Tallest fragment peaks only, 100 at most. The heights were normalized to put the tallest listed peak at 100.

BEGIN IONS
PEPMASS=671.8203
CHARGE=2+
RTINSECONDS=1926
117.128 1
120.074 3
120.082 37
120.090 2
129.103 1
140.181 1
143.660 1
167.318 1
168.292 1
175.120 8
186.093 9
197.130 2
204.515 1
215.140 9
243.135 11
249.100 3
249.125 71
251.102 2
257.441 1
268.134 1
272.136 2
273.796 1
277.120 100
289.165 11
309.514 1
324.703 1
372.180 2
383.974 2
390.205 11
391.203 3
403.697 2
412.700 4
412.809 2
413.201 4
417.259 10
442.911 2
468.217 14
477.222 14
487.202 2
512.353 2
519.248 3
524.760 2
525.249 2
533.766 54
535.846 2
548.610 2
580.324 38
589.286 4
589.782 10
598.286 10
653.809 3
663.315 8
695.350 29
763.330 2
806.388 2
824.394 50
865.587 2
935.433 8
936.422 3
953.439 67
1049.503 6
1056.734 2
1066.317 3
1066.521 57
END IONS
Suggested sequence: FEIEEDYKNR
Assignment confidence: 0.99
Modified residues: none | Formula: C59H87N15O21 | Precursor error: +4.4 ppm | Matched intensity: 89% | Taxon: Homo sapiens
Peak assignments: 120.082 (Imm-F), 175.120 (y_1+), 215.140 (internal EI-CO), 243.135 (internal EI), 249.125 (a_2+), 272.136 (y_2-NH3+), 277.120 (b_2+), 289.165 (y_2+), 372.180 (internal EIE), 390.205 (b_3+), 403.697 (y_6-H2O++), 412.700 (y_6++), 413.201 (y_6++ M+1), 417.259 (y_3+), 468.217 (y_7-H2O++), 477.222 (y_7++), 487.202 (internal IEED), 519.248 (b_4+), 524.760 (y_8-H2O++), 525.249 (y_8-NH3++), 533.766 (y_8++), 580.324 (y_4+), 589.286 (y_9-H2O++), 598.286 (y_9++), 695.350 (y_5+), 806.388 (y_6-H2O+), 824.394 (y_6+), 935.433 (y_7-H2O+), 953.439 (y_7+), 1049.503 (y_8-NH3+), 1066.521 (y_8+)

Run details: The analysed material came from Homo sapiens. Fragmentation by HCD.